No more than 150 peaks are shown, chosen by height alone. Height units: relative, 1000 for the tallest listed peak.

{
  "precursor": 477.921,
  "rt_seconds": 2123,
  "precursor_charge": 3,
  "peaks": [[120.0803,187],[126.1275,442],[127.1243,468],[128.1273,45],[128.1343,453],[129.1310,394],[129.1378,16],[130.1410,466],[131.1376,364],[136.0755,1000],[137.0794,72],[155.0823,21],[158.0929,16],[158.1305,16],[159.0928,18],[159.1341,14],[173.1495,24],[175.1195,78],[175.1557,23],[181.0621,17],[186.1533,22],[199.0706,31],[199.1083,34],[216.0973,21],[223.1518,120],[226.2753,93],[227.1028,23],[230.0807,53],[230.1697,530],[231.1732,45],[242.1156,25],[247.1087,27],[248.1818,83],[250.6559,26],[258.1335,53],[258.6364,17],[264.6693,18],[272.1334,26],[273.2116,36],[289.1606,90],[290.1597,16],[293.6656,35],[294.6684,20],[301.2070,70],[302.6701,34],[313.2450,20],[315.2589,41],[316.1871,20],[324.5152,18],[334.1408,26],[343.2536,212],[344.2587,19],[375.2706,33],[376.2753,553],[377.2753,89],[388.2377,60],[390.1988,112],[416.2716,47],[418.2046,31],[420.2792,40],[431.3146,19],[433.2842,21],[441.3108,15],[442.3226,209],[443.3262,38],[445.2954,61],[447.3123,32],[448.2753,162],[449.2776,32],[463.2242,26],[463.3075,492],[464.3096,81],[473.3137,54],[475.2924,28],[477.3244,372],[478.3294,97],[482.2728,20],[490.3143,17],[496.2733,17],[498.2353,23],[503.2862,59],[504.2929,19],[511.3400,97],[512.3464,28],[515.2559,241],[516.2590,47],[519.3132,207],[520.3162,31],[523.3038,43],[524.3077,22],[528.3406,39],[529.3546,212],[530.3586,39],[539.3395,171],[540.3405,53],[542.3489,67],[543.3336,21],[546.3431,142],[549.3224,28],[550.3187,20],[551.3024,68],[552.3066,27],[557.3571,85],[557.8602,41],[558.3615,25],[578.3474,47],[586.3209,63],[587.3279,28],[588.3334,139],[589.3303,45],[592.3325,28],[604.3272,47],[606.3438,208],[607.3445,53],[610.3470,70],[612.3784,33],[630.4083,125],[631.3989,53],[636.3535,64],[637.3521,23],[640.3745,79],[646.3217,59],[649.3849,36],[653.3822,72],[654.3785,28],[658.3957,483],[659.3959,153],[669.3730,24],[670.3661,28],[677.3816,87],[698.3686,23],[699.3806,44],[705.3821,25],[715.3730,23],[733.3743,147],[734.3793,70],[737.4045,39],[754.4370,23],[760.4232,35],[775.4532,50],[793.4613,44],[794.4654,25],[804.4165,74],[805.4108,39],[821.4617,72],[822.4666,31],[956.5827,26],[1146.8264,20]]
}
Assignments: 230.1697 whole tag; 127.1243 tag reporter; 130.1410 tag reporter; 128.1343 tag reporter; 126.1275 tag reporter; 129.1310 tag reporter; 131.1376 tag reporter; 515.2559 y4; 733.3743 b4; 390.1988 b1; 289.1606 y2; 175.1195 y1; 804.4165 b5; 734.3793 b4 M+1; 586.3209 b3-18; 503.2862 b2; 258.1335 y4(2+); 516.2590 y4 M+1; 604.3272 b3; 231.1732 whole tag M+1; 128.1273 tag reporter; 699.3806 y6; 418.2046 y3; 587.3279 b3-18 M+1; 475.2924 a2; 272.1334 y2-17; 705.3821 a4; 715.3730 b4-18; 498.2353 y4-17; 504.2929 b2 M+1; 258.6364 y4(2+) M+1; 158.0929 y1-17; 129.1378 tag reporter
Proposed sequence: (tmt)-C(cam)LTEALPENR, 90%
Formula: C57[13C]4H103N16[15N]O20S
Theoretical neutral mass: 1430.7391 Da
Bonds covered: 9 of 9
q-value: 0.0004
Observed mass: 1430.741 Da

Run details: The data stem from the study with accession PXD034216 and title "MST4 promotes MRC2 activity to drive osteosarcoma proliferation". Species of origin: Homo sapiens. Experimental condition: strain: SaOS-2; material: osteosarcoma cells; tmt mix: MST4 overexpression and empty vector control, three replicates each. Proteolysis: trypsin. For these measurements the instrument was Orbitrap Fusion and fragmentation was done by HCD.